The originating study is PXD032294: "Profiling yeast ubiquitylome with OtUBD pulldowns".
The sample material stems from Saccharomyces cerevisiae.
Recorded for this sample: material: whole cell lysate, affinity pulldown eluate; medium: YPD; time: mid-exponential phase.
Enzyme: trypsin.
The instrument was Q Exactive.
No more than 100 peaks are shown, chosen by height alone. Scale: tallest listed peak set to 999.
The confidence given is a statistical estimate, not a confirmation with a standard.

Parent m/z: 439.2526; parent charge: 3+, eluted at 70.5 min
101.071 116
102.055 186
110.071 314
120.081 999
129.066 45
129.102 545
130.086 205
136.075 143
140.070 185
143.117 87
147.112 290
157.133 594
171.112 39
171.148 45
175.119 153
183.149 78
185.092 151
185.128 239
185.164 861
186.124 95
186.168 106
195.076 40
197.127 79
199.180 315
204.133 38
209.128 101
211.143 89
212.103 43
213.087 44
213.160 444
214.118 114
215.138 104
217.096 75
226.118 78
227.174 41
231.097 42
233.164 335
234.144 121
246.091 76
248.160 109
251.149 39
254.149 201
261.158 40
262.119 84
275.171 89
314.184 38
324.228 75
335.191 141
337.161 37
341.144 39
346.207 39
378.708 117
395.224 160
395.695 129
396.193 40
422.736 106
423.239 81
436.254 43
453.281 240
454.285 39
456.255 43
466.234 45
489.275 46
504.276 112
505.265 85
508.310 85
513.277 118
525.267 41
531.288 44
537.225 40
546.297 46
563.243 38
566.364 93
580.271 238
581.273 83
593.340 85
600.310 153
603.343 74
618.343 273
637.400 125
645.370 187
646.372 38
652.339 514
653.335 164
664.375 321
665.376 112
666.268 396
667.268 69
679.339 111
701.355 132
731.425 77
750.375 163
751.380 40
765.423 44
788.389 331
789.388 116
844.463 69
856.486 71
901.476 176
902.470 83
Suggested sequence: NKPLIAVNMTSK
Match confidence: fairly confident, 90%
Precursor error: +2.3 ppm
Cleavages seen: 8 of 11
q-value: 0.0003
Taxon: Saccharomyces cerevisiae
Measured neutral mass: 1314.736 Da
Residues the ladder does not order: N1-L4
Identified fragments:
mz,ion
129.102,y1-H2O
130.086,y1-NH3
147.112,y1
226.118,b2-NH3
234.144,y2
275.171,b5-NH3 2+
335.191,y3
436.254,b4-NH3
453.281,b4
454.285,b4 13C
466.234,y4
563.243,y5-NH3
566.364,b5
580.271,y5
581.273,y5 13C
637.400,b6
679.339,y6
750.375,y7
751.380,y7 13C